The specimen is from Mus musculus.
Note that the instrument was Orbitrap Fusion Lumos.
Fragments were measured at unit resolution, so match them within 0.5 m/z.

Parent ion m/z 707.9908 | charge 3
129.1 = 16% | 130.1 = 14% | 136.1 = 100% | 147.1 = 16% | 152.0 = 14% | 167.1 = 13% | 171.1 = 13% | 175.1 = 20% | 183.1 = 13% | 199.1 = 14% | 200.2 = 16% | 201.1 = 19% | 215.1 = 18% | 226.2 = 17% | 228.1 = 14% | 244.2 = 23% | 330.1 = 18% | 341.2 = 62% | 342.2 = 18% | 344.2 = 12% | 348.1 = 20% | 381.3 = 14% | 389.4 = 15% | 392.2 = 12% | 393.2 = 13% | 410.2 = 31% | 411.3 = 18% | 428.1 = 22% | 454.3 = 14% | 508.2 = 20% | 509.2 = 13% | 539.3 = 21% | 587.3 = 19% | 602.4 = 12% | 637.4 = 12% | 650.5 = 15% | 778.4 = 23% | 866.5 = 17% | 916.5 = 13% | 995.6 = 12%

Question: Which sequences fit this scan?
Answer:
1) LNETELTDLEAQQES(ph)PPK - 99%

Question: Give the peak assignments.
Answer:
129.1: y1-H2O
147.1: y1
171.1: y3++
200.2: a2
226.2: y2-H2O
228.1: b2
244.2: y2
341.2: y3
410.2: y4-H3PO4
508.2: y4
539.3: y5-H3PO4
587.3: b5
637.4: y5
866.5: y8-H3PO4
916.5: b8

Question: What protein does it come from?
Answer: Zinc transporter ZIP10 (Slc39a10, Q6P5F6), residues 579 to 596.